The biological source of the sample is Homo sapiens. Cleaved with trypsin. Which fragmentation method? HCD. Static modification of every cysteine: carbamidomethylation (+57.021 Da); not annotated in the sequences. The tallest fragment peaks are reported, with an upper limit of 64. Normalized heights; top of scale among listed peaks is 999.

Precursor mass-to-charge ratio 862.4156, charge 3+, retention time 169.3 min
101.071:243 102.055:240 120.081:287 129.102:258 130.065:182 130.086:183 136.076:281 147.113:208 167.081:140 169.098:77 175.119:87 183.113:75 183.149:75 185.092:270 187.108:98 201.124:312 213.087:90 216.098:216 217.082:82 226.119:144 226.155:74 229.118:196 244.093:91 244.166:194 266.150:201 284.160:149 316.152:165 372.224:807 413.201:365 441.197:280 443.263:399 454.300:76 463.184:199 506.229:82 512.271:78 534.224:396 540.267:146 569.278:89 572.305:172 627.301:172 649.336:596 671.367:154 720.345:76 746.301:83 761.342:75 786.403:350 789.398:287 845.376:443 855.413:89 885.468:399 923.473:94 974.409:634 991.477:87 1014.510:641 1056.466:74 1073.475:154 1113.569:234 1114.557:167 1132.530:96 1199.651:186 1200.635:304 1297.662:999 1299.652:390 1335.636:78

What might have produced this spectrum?
TDVM(ox)APDVEVSQPSVEVDVEAPGAK
Reliability: almost certain
Other candidates: none

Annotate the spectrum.
immonium Q 101.071
immonium E 102.055
y1-H2O 129.102
y1-NH3 130.086
y1 147.113
internal PS-H2O 167.081
internal AP 169.098
internal PS 185.092
internal VS 187.108
y2-NH3 201.124
internal PD 213.087
internal SQ 216.098
b2 217.082
internal QP 226.119
internal VE 229.118
internal PSV-H2O 266.150
internal PSV 284.160
b3 316.152
y4 372.224
internal PSVE 413.201
internal PDVE 441.197
y5 443.263
b4 463.184
a5 506.229
internal PSVEV 512.271
b5 534.224
internal PDVEV 540.267
y6 572.305
internal PDVEVS 627.301
y13++ 649.336
y7 671.367
b7 746.301
y8 786.403
b8 845.376
y9 885.468
b9 974.409
y10 1014.510
b10 1073.475
y11 1113.569
y12 1200.635
y13 1297.662